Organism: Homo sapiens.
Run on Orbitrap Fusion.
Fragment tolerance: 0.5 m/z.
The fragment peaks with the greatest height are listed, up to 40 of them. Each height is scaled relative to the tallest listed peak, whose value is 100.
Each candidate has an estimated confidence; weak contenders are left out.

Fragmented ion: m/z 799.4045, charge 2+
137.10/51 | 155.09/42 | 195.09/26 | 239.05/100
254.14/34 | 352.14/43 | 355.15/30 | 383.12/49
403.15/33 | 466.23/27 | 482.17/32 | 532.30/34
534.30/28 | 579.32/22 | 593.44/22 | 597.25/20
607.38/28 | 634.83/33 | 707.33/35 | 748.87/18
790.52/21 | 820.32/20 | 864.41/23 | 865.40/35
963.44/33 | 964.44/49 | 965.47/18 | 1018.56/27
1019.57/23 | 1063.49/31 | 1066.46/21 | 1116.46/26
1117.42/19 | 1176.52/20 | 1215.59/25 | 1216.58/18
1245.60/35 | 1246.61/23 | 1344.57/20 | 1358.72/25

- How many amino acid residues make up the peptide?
  Residues: 14.

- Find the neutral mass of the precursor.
  A neutral mass of 1596.794 Da follows from (m/z − 1.00728) × 2.

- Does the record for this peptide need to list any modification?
  Yes, it carries a heavy SILAC label on K7 and a heavy SILAC label on K14.

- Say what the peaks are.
  y1 +K[Label:13C(6)15N(2)] 155.09
y2 +V 254.14
y4 +FM 532.30
y7 +FAD 865.40
y9 +DK[Label:13C(6)15N(2)] 1116.46
y10 +V 1215.59
y13++ +SGH 748.87
b4 383.12
b5 +V 482.17
b6 +D 597.25
b10 1066.46
b11++ +F 607.38
b12 +M 1344.57
y1-H2O 137.10
b6-H2O 579.32
a4 355.15
p-H2O++ 790.52
y9 M+1 1117.42
y10 M+1 1216.58

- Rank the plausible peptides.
  TSGHVDK[Label:13C(6)15N(2)]FADFMVK[Label:13C(6)15N(2)] 0.99